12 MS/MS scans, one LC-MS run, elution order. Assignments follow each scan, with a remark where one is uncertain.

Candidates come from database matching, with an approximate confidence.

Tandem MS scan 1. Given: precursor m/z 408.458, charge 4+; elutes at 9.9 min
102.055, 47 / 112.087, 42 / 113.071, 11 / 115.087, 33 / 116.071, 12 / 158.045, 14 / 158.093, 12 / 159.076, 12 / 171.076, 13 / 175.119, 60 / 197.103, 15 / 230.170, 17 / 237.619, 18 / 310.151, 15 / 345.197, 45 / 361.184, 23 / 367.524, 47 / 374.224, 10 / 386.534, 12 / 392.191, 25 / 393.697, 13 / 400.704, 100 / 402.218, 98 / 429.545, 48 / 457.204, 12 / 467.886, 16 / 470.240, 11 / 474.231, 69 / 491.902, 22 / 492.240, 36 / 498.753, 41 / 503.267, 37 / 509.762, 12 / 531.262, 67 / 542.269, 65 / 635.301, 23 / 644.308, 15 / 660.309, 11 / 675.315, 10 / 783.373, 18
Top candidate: (+229.16)-DGESGRP(+15.99)GRP(+15.99)GER (confidence 70%) / anything else (confidence 30%)
Peak identities: 175.119 is y1, 361.184 is y3, 474.231 is y4, 237.619 is y4(2+), 400.704 is y7(2+), 367.524 is y10(3+), 429.545 is y12(3+), 345.197 is b1, 402.218 is b2, 531.262 is b3, 675.315 is b5, 386.534 is b9(3+), 158.093 is y1-NH3, 457.204 is y4-NH3, 783.373 is y7-NH3, 392.191 is y7-NH3(2+), 470.240 is y8-NH3(2+), 498.753 is y9-NH3(2+), 542.269 is y10-NH3(2+), 635.301 is y12-NH3(2+), 492.240 is b8-H2O(2+), 374.224 is a2, 503.267 is a3, 171.076 is internal P(+15.99)G, 102.055 is imm E, 112.087 is imm R-NH3, 230.170 is whole tag

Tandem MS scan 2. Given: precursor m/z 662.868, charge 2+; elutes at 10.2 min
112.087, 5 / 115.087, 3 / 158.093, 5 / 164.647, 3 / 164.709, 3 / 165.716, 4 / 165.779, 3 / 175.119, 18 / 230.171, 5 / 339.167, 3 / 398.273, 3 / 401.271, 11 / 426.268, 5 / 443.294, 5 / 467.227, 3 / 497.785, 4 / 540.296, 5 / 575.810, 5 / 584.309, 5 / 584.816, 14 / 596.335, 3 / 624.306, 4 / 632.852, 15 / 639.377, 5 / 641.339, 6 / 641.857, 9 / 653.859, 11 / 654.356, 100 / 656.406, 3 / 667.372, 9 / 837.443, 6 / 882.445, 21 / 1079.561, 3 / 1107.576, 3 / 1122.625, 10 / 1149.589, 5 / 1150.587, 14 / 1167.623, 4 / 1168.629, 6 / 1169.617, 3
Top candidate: (+229.16)-GRP(+15.99)GAP(+15.99)GPAGAR (confidence 40%) / anything else (confidence 60%)
Peak identities: 175.119 is y1, 641.339 is y7, 882.445 is y10, 443.294 is b2, 540.296 is b10(2+), 575.810 is b11(2+), 158.093 is y1-NH3, 624.306 is y7-NH3, 426.268 is b2-NH3, 596.335 is b4-NH3, 667.372 is b5-NH3, 837.443 is b7-NH3, 653.859 is p-H2O(2+), 654.356 is p-NH3(2+), 339.167 is internal AP(+15.99)GP, 467.227 is internal P(+15.99)GPAGA, 112.087 is imm R-NH3, 230.171 is whole tag

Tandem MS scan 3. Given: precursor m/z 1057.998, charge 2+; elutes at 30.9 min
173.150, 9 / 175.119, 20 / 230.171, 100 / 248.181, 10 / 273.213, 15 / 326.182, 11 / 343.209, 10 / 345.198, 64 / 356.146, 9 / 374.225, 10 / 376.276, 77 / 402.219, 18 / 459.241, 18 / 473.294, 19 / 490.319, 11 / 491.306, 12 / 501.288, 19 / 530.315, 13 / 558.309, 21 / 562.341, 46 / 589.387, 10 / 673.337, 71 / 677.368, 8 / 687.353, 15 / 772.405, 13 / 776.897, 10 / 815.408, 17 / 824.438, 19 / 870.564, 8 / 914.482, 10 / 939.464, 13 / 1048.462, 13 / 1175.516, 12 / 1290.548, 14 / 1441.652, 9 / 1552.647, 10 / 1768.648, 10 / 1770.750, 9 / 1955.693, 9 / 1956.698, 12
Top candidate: (+229.16)-DGVGDVC(+57.02)QDDFDADK(+229.16) via the M+1 peak (confidence 99%)
Mods: a TMT 6/10/11-plex tag on the N-terminus, carbamidomethylation on C7 and a TMT 6/10/11-plex tag on K15; Calculated monoisotopic mass: 2112.9676 Da; Matched intensity: 71%; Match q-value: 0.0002; Protein's organism: Homo sapiens
Peak identities: 376.276 is y1, 491.306 is y2, 562.341 is y3, 677.368 is y4, 824.438 is y5, 939.464 is y6, 1441.652 is y10, 345.198 is b1, 402.219 is b2, 501.288 is b3, 558.309 is b4, 673.337 is b5, 772.405 is b6, 1175.516 is b9, 1290.548 is b10, 1552.647 is b12, 374.225 is a2, 473.294 is a3, 530.315 is a4, 230.171 is whole tag

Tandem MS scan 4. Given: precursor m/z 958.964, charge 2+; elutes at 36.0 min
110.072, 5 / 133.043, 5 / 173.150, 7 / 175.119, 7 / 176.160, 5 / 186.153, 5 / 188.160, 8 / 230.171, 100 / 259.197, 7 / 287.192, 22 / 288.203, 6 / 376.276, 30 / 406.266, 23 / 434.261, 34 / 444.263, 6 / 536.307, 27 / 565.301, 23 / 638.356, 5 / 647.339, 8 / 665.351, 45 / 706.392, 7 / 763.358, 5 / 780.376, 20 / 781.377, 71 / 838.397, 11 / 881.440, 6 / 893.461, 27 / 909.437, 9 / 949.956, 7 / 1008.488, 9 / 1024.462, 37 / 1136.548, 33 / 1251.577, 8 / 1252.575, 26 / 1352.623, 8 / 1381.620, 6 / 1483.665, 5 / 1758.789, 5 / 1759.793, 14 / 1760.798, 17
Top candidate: (+229.16)-GFMTN(+0.98)GADIDEC(+57.02)K(+229.16) (confidence 99%)
Mods: a TMT 6/10/11-plex tag on the N-terminus, deamidation on N5, carbamidomethylation on C12 and a TMT 6/10/11-plex tag on K13; Calculated monoisotopic mass: 1915.9061 Da; Matched intensity: 86%; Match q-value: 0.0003; Protein's organism: Homo sapiens
Peak identities: 376.276 is y1, 536.307 is y2, 665.351 is y3, 780.376 is y4, 893.461 is y5, 1008.488 is y6, 1136.548 is y8, 1251.577 is y9, 1352.623 is y10, 1483.665 is y11, 287.192 is b1, 434.261 is b2, 565.301 is b3, 781.377 is b5, 838.397 is b6, 909.437 is b7, 1024.462 is b8, 1252.575 is b10, 1381.620 is b11, 647.339 is y3-H2O, 259.197 is a1, 406.266 is a2, 881.440 is a7, 949.956 is p-H2O(2+), 133.043 is imm C(cam), 230.171 is whole tag

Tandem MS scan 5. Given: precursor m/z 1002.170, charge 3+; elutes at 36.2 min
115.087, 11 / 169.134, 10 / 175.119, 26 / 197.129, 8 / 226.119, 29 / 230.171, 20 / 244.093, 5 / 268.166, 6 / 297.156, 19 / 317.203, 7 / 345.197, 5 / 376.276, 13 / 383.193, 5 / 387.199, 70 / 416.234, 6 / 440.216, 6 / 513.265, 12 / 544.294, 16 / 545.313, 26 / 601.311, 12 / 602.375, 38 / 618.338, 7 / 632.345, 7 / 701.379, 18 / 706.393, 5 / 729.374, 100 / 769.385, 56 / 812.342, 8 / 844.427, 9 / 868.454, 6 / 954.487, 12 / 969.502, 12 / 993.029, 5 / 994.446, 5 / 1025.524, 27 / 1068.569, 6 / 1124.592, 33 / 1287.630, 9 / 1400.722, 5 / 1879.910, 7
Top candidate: (+229.16)-DAQGQPQAVPVAGDENEVTVPGLDPDR via the M+1 peak (confidence 99%)
Mods: a TMT 6/10/11-plex tag on the N-terminus; Calculated monoisotopic mass: 3002.4784 Da; Matched intensity: 76%; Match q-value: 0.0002; Protein's organism: Homo sapiens
Peak identities: 175.119 is y1, 387.199 is y3, 769.385 is y7, 868.454 is y8, 969.502 is y9, 1068.569 is y10, 1879.910 is y18, 345.197 is b1, 416.234 is b2, 544.294 is b3, 601.311 is b4, 729.374 is b5, 954.487 is b7, 1025.524 is b8, 1124.592 is b9, 317.203 is a1, 701.379 is a5, 169.134 is internal VP-CO, 197.129 is internal VP, 226.119 is internal QP, 244.093 is internal EN, 268.166 is internal AVP, 297.156 is internal PQA, 383.193 is internal PGLD, 440.216 is internal PVAGD, 230.171 is whole tag

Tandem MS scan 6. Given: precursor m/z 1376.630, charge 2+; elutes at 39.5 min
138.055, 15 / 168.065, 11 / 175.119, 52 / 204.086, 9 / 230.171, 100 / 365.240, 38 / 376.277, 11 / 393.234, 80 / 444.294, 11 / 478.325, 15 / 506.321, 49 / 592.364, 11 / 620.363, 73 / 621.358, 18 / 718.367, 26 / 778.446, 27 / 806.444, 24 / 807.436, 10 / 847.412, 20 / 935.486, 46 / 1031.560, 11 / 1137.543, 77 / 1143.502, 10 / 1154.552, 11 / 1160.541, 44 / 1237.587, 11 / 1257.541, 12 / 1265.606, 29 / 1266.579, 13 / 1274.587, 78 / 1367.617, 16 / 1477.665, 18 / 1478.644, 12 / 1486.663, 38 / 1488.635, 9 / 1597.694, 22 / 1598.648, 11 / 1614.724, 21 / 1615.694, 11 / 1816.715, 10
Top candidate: (+229.16)-YLNWESDQPDNPSEENC(+57.02)GVIR via the M+1 peak (confidence 90%)
Mods: a TMT 6/10/11-plex tag on the N-terminus and carbamidomethylation on C17; Calculated monoisotopic mass: 2750.2445 Da; Matched intensity: 81%; Protein's organism: Homo sapiens
Peak identities: 175.119 is y1, 444.294 is y4, 718.367 is y6, 847.412 is y7, 1160.541 is y10, 1274.587 is y11, 1486.663 is y13, 1614.724 is y14, 393.234 is b1, 506.321 is b2, 620.363 is b3, 806.444 is b4, 935.486 is b5, 1137.543 is b7, 1265.606 is b8, 1597.694 is y14-NH3, 365.240 is a1, 478.325 is a2, 592.364 is a3, 778.446 is a4, 1367.617 is p-NH3(2+), 230.171 is whole tag

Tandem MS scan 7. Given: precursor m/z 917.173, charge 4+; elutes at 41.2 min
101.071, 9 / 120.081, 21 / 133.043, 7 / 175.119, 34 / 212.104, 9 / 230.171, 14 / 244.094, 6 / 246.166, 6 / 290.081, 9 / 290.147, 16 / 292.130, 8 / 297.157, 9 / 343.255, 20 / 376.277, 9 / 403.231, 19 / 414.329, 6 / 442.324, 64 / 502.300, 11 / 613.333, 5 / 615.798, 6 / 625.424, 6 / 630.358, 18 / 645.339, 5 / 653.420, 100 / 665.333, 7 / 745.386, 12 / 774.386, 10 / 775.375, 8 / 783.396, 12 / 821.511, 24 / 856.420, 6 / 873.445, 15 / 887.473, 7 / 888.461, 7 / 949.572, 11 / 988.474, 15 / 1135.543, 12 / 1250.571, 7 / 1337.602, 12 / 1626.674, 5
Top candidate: (+229.16)-LVPNPAQEDSNSDGVGDIC(+57.02)ESDFDQDQVIDR via the M+2 peak (confidence 95%)
Mods: a TMT 6/10/11-plex tag on the N-terminus and carbamidomethylation on C19; Calculated monoisotopic mass: 3662.6481 Da; Matched intensity: 86%; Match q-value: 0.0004; Protein's organism: Homo sapiens
Peak identities: 175.119 is y1, 290.147 is y2, 403.231 is y3, 502.300 is y4, 630.358 is y5, 745.386 is y6, 873.445 is y7, 988.474 is y8, 1135.543 is y9, 1250.571 is y10, 1337.602 is y11, 1626.674 is y13, 343.255 is b1, 442.324 is b2, 653.420 is b4, 821.511 is b6, 949.572 is b7, 613.333 is y5-NH3, 856.420 is y7-NH3, 414.329 is a2, 625.424 is a4, 212.104 is internal PN, 244.094 is internal DQ, 290.081 is internal C(+57.02)E, 297.157 is internal PAQ, 101.071 is imm Q, 120.081 is imm F, 133.043 is imm C(cam), 230.171 is whole tag

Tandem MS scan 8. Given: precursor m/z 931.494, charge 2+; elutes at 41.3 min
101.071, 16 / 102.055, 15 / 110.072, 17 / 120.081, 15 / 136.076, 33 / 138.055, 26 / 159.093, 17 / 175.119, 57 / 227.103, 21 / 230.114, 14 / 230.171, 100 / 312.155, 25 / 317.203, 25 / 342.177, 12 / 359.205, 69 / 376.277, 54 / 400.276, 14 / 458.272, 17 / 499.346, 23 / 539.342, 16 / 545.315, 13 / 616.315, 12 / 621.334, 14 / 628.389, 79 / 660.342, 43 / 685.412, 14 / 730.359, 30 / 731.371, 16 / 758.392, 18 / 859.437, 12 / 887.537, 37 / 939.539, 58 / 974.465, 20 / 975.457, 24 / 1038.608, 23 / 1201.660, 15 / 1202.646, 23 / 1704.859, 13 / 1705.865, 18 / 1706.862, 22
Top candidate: (+229.16)-SVEDAQDVSLALTQR via the M+1 peak (confidence 75%) / anything else (confidence 25%)
Peak identities: 175.119 is y1, 887.537 is y8, 1201.660 is y11, 317.203 is b1, 545.315 is b3, 660.342 is b4, 859.437 is b6, 974.465 is b7, 101.071 is imm Q, 102.055 is imm E, 230.171 is whole tag

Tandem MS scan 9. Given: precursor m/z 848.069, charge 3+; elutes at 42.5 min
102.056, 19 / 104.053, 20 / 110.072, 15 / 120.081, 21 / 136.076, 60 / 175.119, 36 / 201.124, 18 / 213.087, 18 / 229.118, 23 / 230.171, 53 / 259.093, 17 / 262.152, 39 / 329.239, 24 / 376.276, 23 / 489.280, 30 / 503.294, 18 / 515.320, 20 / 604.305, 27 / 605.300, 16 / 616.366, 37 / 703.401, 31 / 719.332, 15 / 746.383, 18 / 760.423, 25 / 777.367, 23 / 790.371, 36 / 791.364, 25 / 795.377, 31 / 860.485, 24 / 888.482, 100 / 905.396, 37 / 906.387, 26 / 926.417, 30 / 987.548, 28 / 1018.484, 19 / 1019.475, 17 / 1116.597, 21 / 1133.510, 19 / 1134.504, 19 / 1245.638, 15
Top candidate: (+229.16)-VWTSGQVEEYDLDADDINSR via the M+1 peak (confidence 90%)
Mods: a TMT 6/10/11-plex tag on the N-terminus; Calculated monoisotopic mass: 2540.1870 Da; Matched intensity: 72%; Protein's organism: Homo sapiens
Peak identities: 175.119 is y1, 262.152 is y2, 489.280 is y4, 604.305 is y5, 719.332 is y6, 790.371 is y7, 905.396 is y8, 1018.484 is y9, 1133.510 is y10, 329.239 is b1, 515.320 is b2, 616.366 is b3, 703.401 is b4, 760.423 is b5, 888.482 is b6, 987.548 is b7, 1116.597 is b8, 1245.638 is b9, 860.485 is a6, 201.124 is internal VE-CO, 229.118 is internal VE, 259.093 is internal EE, 102.056 is imm E, 136.076 is imm Y, 230.171 is whole tag, 1134.504 is y10+i

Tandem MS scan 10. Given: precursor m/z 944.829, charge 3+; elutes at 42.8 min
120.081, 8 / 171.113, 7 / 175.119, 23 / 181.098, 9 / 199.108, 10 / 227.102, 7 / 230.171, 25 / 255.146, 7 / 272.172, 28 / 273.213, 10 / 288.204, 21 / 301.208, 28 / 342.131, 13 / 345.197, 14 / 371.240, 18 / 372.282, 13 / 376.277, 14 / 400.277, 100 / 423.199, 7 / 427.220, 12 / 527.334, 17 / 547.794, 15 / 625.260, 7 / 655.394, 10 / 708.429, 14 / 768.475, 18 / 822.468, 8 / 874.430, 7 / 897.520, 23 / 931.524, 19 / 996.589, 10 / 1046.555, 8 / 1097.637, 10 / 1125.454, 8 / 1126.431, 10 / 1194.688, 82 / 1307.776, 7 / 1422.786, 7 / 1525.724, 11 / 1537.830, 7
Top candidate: (+229.16)-AVPPNNSNAAEDDLPTVELQGVVPR via the M+1 peak (confidence 75%) / (+229.16)-AVPPNNSN(+0.98)AAEDDLPTVELQGVVPR (confidence 10%) / anything else (confidence 15%)
Protein's organism: Homo sapiens
Peak identities, assuming the first: 175.119 is y1, 272.172 is y2, 371.240 is y3, 527.334 is y5, 655.394 is y6, 768.475 is y7, 897.520 is y8, 996.589 is y9, 1097.637 is y10, 1194.688 is y11, 1307.776 is y12, 1422.786 is y13, 1537.830 is y14, 301.208 is b1, 400.277 is b2, 708.429 is b5, 822.468 is b6, 255.146 is y2-NH3, 273.213 is a1, 372.282 is a2, 171.113 is internal PT-CO, 181.098 is internal PT-H2O, 199.108 is internal PT, 423.199 is internal PPNN, 427.220 is internal DLPT, 230.171 is whole tag

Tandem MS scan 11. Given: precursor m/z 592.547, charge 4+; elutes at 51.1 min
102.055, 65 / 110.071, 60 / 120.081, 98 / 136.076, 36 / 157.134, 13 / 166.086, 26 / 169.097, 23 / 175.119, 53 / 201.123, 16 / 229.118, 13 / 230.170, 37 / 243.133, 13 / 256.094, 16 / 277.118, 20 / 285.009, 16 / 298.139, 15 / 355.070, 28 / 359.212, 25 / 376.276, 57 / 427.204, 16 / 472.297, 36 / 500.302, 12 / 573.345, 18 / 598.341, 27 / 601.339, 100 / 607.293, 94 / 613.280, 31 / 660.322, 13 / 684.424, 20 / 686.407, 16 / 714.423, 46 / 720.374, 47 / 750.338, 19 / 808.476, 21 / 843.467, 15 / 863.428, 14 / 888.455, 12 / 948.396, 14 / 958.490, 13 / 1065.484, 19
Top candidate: (+229.16)-ELELEDSAALSDLHWHDR via the M+2 peak (confidence 99%)
Mods: a TMT 6/10/11-plex tag on the N-terminus; Calculated monoisotopic mass: 2364.1549 Da; Matched intensity: 47%; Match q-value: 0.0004; Protein's organism: Homo sapiens
Peak identities: 175.119 is y1, 427.204 is y3, 613.280 is y4, 750.338 is y5, 863.428 is y6, 1065.484 is y8, 359.212 is b1, 472.297 is b2, 601.339 is b3, 714.423 is b4, 843.467 is b5, 958.490 is b6, 298.139 is y4-H2O(2+), 573.345 is a3, 102.055 is imm E, 110.071 is imm H, 230.170 is whole tag

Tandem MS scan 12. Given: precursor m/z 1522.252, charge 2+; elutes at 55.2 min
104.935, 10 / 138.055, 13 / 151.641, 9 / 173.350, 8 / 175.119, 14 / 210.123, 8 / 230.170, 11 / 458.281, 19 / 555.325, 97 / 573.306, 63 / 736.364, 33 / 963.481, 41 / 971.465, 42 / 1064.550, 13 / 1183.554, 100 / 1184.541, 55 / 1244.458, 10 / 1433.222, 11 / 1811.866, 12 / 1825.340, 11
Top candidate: (+229.16)-LDDYLNTPLLDEIDPDSAEEPPVSR via the M+1 peak (confidence 90%)
Mods: a TMT 6/10/11-plex tag on the N-terminus; Calculated monoisotopic mass: 3041.4920 Da; Matched intensity: 75%; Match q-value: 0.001; Protein's organism: Homo sapiens
Peak identities: 175.119 is y1, 555.325 is y5, 971.465 is y9, 1183.554 is y11, 458.281 is b2, 573.306 is b3, 736.364 is b4, 963.481 is b6, 1064.550 is b7, 230.170 is whole tag

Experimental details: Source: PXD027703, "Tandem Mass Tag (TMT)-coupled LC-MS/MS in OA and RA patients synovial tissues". Sample species: Homo sapiens. Quantitative proteomics comparing synovial tissue from rheumatoid arthritis and osteoarthritis patients undergoing joint replacement. Patient samples were pooled into three groups per disease, TMT-labelled, combined into one multiplex and fractionated by high pH reversed phase; each run is one fraction of the mixed sample. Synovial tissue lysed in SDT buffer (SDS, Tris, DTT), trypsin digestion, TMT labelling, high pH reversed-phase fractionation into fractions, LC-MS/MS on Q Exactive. Sample details: run type: fraction series; material: synovial tissue; mixed groups: rheumatoid arthritis pools and osteoarthritis pools; extract: high pH reversed-phase peptide fraction. Digestion was done with trypsin. Spectra were acquired by HCD fragmentation; the instrument was Q Exactive.